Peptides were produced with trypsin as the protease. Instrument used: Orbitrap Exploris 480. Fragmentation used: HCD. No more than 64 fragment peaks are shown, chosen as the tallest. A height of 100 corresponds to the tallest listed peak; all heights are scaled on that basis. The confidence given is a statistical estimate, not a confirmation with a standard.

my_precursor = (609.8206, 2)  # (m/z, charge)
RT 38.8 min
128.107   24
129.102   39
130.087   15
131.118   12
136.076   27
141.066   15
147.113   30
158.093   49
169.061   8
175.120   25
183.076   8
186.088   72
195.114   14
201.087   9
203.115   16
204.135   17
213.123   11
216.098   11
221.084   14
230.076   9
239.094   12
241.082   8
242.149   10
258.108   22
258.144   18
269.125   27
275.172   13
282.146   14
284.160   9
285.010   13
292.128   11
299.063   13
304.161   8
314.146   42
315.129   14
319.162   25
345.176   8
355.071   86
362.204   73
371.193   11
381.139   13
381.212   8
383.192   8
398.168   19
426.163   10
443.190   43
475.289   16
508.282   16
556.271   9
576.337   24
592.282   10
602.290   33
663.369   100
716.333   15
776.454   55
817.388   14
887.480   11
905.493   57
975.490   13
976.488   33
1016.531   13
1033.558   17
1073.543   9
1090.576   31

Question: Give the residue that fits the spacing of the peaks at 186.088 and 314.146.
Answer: The gap equals 128.058 and corresponds to glutamine (Q), which has a residue mass of 128.059.

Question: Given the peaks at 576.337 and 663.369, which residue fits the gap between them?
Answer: The spacing of 87.032 matches serine (S), whose residue mass is 87.032.

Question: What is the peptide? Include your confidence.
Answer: (+57.02)-AGQEISTISQK
Posterior probability: 0.90

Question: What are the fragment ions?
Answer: y1-H2O at 129.102, y1-NH3 at 130.087, y1 at 147.113, a2 at 158.093, b2 at 186.088, int. SQ at 216.098, int. QE at 258.108, y2-NH3 at 258.144, y2 at 275.172, b3 at 314.146, int. GQE at 315.129, y3-NH3 at 345.176, y3 at 362.204, int. QEI at 371.193, b4-NH3 at 426.163, b4 at 443.190, y4 at 475.289, b5 at 556.271, y5 at 576.337, y6 at 663.369, y7 at 776.454, y8-H2O at 887.480, y8 at 905.493, y9-NH3 at 1016.531, y9 at 1033.558, y10-NH3 at 1073.543, y10 at 1090.576

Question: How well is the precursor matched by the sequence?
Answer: Taking 609.8199 as the calculated m/z, the error equals +1.2 ppm.

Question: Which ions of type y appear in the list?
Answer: y1, y2, y3, y4, y5, y6, y7, y8, y9 and y10.

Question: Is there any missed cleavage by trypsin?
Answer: None.

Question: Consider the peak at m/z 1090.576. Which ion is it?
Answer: That's y10 at m/z 1090.576, in other words the last 10 residues (GQEISTISQK), charge 1+.